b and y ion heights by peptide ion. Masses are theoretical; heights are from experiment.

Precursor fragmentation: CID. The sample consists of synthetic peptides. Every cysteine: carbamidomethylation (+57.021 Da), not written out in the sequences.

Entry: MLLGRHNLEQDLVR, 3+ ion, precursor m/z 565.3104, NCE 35
245.132 / 70 = b_2
354.702 / 20 = b_6 2+
358.216 / 20 = b_3
387.271 / 50 = y_3
411.724 / 90 = b_7 2+
468.266 / 130 = b_8 2+
493.767 / 10 = y_8 2+
502.298 / 30 = y_4
532.787 / 140 = b_9 2+
596.816 / 30 = b_10 2+
630.357 / 80 = y_5
640.347 / 10 = y_10 2+
654.330 / 70 = b_11 2+
668.858 / 290 = y_11 2+
708.397 / 40 = b_6
710.872 / 30 = b_12 2+
725.400 / 1000 = y_12 2+
759.400 / 110 = y_6
760.406 / 50 = b_13 2+
781.942 / 220 = y_13 2+
872.484 / 30 = y_7
986.527 / 10 = y_8

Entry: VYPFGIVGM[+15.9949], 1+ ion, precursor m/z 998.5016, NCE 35
322.143 / 20 = y_3
492.249 / 30 = y_5
564.282 / 20 = b_5
677.366 / 340 = b_6
736.370 / 1000 = y_7
776.434 / 470 = b_7
833.456 / 170 = b_8
899.433 / 20 = y_8

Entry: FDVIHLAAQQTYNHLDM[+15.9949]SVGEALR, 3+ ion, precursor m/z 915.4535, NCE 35
288.203 / 15 = y_2
359.240 / 61 = y_3
362.171 / 61 = b_3
363.203 / 30 = b_6 2+
366.206 / 15 = y_7 2+
398.721 / 30 = b_7 2+
475.255 / 76 = b_4
488.283 / 61 = y_4
497.237 / 30 = y_9 2+
498.269 / 61 = b_9 2+
545.304 / 106 = y_5
553.779 / 30 = y_10 2+
562.298 / 30 = b_10 2+
612.314 / 212 = b_5
622.309 / 76 = y_11 2+
644.373 / 61 = y_6
679.330 / 182 = y_12 2+
694.354 / 45 = b_12 2+
725.398 / 439 = b_6
731.405 / 151 = y_7
751.375 / 151 = b_13 2+
760.862 / 106 = y_13 2+
796.435 / 273 = b_7
811.386 / 106 = y_14 2+
819.905 / 197 = b_14 2+
867.472 / 242 = b_8
875.415 / 151 = y_15 2+
876.447 / 212 = b_15 2+
878.440 / 303 = y_8
933.960 / 151 = b_16 2+
939.444 / 136 = y_16 2+
974.963 / 409 = y_17 2+
993.467 / 227 = y_9
995.531 / 151 = b_9
1007.478 / 91 = b_17 2+
1010.481 / 1000 = y_18 2+
1050.994 / 61 = b_18 2+
1067.023 / 939 = y_19 2+
1100.528 / 136 = b_19 2+
1106.551 / 136 = y_10
1123.589 / 91 = b_10
1129.039 / 91 = b_20 2+
1135.553 / 849 = y_20 2+
1192.095 / 61 = y_21 2+
1193.560 / 136 = b_21 2+
1224.637 / 76 = b_11
1229.079 / 106 = b_22 2+
1241.629 / 91 = y_22 2+
1243.610 / 106 = y_11
1285.621 / 91 = b_23 2+
1299.142 / 15 = y_23 2+
1357.653 / 61 = y_12
1387.700 / 15 = b_12
1501.743 / 76 = b_13
1520.716 / 30 = y_13